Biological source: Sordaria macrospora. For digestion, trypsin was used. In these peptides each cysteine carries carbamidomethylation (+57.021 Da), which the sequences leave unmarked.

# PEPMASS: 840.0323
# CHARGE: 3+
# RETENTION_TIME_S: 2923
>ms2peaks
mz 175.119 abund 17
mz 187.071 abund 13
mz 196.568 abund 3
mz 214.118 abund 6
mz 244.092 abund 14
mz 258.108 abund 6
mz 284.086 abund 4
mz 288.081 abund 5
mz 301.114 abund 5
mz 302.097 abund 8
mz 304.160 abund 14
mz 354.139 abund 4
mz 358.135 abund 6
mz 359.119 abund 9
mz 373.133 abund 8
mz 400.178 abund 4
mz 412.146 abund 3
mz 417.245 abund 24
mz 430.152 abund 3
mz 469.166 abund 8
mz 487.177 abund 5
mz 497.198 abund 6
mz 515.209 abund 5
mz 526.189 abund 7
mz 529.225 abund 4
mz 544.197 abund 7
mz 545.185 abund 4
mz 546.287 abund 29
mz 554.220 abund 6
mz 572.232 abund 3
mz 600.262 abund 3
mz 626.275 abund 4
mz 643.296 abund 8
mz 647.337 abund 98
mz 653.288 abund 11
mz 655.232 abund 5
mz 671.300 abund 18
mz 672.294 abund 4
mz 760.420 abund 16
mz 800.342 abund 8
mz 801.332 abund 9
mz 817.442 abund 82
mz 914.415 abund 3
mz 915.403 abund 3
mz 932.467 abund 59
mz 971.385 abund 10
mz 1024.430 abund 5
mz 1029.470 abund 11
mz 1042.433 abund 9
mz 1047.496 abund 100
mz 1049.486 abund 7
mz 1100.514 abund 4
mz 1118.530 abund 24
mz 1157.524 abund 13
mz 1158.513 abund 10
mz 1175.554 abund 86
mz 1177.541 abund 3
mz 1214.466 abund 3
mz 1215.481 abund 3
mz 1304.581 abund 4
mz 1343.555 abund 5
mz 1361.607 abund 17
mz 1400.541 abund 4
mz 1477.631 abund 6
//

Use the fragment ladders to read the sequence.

The uncharged mass of the precursor at m/z 840.0323 (3+) is 2517.075 Da.

Here is the y series, read from the C-terminus and starting from water plus a proton (19.018):
y1 175.119: +156.101 = R
y2 304.160: +129.041 = E
y3 417.245: +113.085 = L/I
y4 546.287: +129.042 = E
y5 647.337: +101.050 = T
y6 760.420: +113.083 = L/I
y7 817.442: +57.022 = G
y8 932.467: +115.025 = D
y9 1047.496: +115.029 = D
y10 1118.530: +71.034 = A
y11 1175.554: +57.024 = G
y12 1304.581: +129.027 = E
y13 1361.607: +57.026 = G
Last y ion to MH+: 1156.48 = an unassigned stretch

Start at 1.007 (a proton) and follow the b series from the N-terminus:
b ion 214.118: +213.111 = tentatively G + R, or N + V, order unknown
b ion 400.178: +186.060 = tentatively W, or A + D, or E + G, order unknown
b ion 515.209: +115.031 = D
b ion 572.232: +57.023 = G
b ion 671.300: +99.068 = V
b ion 800.342: +129.042 = E
b ion 1042.433: +242.091 = tentatively N + Q, order unknown
b ion 1400.541: +358.108 = an unassigned stretch

The complement of y 1361.607 lies 115.05 from b 1042.433: D

Partial sequence: {213.111}{186.060}DGVE{242.091}DGEGADDGLTELER. I and L are not distinguished.

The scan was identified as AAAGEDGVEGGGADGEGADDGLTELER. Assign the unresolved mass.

213.111: AAA, 213.111 by calculation
186.060: GE, 186.064 by calculation
242.091: GGGA, 242.102 by calculation
The whole peptide comes to 2517.074 Da, against 2517.075 measured.

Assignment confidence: 99%
Identified fragments:
175.119: y1
304.160: y2
417.245: y3
546.287: y4
647.337: y5
760.420: y6
817.442: y7
932.467: y8
1047.496: y9
1118.530: y10
1175.554: y11
1304.581: y12
1361.607: y13
214.118: b3
400.178: b5
515.209: b6
572.232: b7
671.300: b8
800.342: b9
1042.433: b13
1400.541: b17
1029.470: y9-H2O
1100.514: y10-H2O
1158.513: y11-NH3
915.403: y19-H2O++
497.198: b6-H2O
554.220: b7-H2O
653.288: b8-H2O
1024.430: b13-H2O
187.071: GE internal
244.092: EGG internal
258.108: AGE internal
284.086: GED-H2O internal
288.081: DDG internal
301.114: EGGG internal
302.097: GED internal
359.119: GEDG internal
373.133: AGED internal